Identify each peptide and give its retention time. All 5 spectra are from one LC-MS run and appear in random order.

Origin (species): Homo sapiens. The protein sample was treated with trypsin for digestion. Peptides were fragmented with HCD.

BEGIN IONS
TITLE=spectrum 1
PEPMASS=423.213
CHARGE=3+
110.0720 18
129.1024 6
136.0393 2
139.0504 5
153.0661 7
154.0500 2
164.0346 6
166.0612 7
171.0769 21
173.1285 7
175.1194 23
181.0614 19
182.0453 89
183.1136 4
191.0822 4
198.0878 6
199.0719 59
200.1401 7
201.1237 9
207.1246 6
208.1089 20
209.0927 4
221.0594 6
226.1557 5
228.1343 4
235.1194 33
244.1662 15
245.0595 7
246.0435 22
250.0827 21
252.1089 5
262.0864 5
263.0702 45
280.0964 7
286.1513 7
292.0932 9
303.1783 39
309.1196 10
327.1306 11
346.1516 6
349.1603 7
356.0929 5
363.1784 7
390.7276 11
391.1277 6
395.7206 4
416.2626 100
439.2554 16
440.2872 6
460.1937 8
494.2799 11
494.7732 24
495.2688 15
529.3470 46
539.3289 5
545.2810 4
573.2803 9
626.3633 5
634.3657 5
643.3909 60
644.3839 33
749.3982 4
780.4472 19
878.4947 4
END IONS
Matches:
  DM[Oxidation]QPHNILQR (0.99)
Ions assigned: imm H 110.0720; y(1) 175.1194; b(2)-CH4SO 199.0719; int. NI-CO 200.1401; int. PH-CO 207.1246; int. NI 228.1343; int. PH 235.1194; b(2)-H2O 245.0595; int. HN 252.1089; b(2) 263.0702; y(2)-NH3 286.1513; y(2) 303.1783; b(3)-CH4SO 327.1306; int. PHN 349.1603; int. QPH 363.1784; y(6)^2 390.7276; b(3) 391.1277; y(3) 416.2626; y(7)^2 439.2554; y(8)-NH3^2 494.7732; y(4) 529.3470; y(5)-NH3 626.3633; y(5) 643.3909; y(6) 780.4472
tR = 28.3 min

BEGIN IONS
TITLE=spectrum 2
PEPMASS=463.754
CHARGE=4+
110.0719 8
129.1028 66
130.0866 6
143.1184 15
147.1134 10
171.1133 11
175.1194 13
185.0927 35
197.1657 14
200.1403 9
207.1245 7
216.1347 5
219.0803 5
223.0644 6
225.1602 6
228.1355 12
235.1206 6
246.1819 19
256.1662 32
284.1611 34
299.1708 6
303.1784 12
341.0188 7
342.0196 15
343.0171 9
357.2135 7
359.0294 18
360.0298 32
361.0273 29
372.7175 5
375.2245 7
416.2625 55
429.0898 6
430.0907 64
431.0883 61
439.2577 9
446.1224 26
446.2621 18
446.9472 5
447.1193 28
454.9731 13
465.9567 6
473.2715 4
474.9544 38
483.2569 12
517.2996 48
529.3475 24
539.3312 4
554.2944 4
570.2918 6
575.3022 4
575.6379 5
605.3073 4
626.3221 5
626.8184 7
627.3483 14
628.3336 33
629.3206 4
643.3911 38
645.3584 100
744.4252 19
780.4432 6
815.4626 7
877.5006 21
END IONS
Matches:
  KLGSSKDMQPHNILQR (0.99)
Ions assigned: imm H 110.0719; y(1) 175.1194; b(2)-NH3 225.1602; b(5)-H2O^2 228.1355; y(2) 303.1784; y(3) 416.2625; y(7)^2 439.2577; b(5) 473.2715; y(4) 529.3475; y(15)^3 575.3022; y(15)^3 13C 575.6379; b(11)^2 605.3073; y(10)^2 626.3221; y(10)^2 13C 626.8184; y(5) 643.3911; y(6) 780.4432; y(7) 877.5006
tR = 30.4 min

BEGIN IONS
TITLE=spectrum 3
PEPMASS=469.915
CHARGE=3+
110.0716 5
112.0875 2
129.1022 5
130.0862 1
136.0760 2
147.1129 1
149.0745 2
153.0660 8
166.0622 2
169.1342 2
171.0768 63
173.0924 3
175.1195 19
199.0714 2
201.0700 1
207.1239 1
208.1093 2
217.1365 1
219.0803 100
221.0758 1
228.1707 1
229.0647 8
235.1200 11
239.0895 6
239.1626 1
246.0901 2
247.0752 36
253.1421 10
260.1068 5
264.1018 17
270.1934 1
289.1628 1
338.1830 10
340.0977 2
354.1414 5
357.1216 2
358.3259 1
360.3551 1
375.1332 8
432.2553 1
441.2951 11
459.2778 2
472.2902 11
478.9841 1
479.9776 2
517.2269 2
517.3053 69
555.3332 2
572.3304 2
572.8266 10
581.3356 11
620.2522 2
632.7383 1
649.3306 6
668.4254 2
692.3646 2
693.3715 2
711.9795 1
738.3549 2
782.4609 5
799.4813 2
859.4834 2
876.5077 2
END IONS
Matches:
  DMQPHNILQRR (0.99)
Ions assigned: imm H 110.0716; imm R-NH3 112.0875; y(1) 175.1195; int. PH-CO 207.1239; a(2) 219.0803; b(2)-H2O 229.0647; int. PH 235.1200; b(2) 247.0752; int. MQ 260.1068; b(3)-H2O 357.1216; b(3) 375.1332; y(3) 459.2778; y(8)^2 517.3053; y(4)-NH3 555.3332; y(9)-NH3^2 572.8266; y(9)^2 581.3356; y(5)-NH3 668.4254; y(6)-NH3 782.4609
tR = 30.0 min

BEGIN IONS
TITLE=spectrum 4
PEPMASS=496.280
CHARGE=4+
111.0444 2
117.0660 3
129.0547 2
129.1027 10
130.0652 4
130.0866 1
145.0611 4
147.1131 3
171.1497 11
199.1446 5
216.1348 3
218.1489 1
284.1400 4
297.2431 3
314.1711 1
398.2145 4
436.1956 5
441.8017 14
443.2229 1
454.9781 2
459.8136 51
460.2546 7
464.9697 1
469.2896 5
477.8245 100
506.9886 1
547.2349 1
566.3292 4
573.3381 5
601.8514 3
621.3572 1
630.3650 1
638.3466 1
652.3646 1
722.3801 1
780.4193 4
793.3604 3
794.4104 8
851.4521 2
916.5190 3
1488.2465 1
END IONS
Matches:
  SGPRVPWASKTNKLNQAK (0.99)
Ions assigned: a(2) 117.0660; y(1)-H2O 129.1027; y(1)-NH3 130.0866; b(2) 145.0611; y(1) 147.1131; y(2) 218.1489; b(4) 398.2145; y(4)-NH3 443.2229; y(4) 460.2546; y(10)^2 566.3292; y(5) 573.3381; y(11)^2 601.8514; b(7) 780.4193; b(8) 851.4521; y(8) 916.5190
tR = 30.7 min

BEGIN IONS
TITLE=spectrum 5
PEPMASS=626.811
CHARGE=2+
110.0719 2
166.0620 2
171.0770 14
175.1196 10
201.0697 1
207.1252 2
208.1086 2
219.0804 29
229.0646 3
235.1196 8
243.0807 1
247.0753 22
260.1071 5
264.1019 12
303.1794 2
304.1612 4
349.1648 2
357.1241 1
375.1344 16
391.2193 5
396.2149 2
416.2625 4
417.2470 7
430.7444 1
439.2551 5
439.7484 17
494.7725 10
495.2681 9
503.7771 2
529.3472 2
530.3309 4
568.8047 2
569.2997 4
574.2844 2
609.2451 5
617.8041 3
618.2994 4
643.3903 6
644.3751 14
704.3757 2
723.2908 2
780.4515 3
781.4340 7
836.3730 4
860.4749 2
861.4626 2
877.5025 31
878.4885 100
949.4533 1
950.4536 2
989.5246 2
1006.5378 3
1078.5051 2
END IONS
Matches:
  DMQPHNILQ[Deamidated]R (0.99)
Ions assigned: imm H 110.0719; y(1) 175.1196; int. PH-CO 207.1252; a(2) 219.0804; b(2)-H2O 229.0646; int. PH 235.1196; b(2) 247.0753; int. MQ 260.1071; y(2) 304.1612; int. PHN 349.1648; b(3)-H2O 357.1241; b(3) 375.1344; y(6)^2 391.2193; y(3) 417.2470; y(7)^2 439.7484; y(8)-NH3^2 495.2681; y(8)^2 503.7771; y(4) 530.3309; y(9)^2 569.2997; b(5) 609.2451; parent-H2O^2 617.8041; parent-NH3^2 618.2994; y(5) 644.3751; int. PHNILQ[Deamidated] 704.3757; b(6) 723.2908; y(6) 781.4340; b(7) 836.3730; y(7)-NH3 861.4626; y(7) 878.4885; b(8) 949.4533; b(8) 13C 950.4536; y(8)-NH3 989.5246; y(8) 1006.5378; b(9) 1078.5051
tR = 33.6 min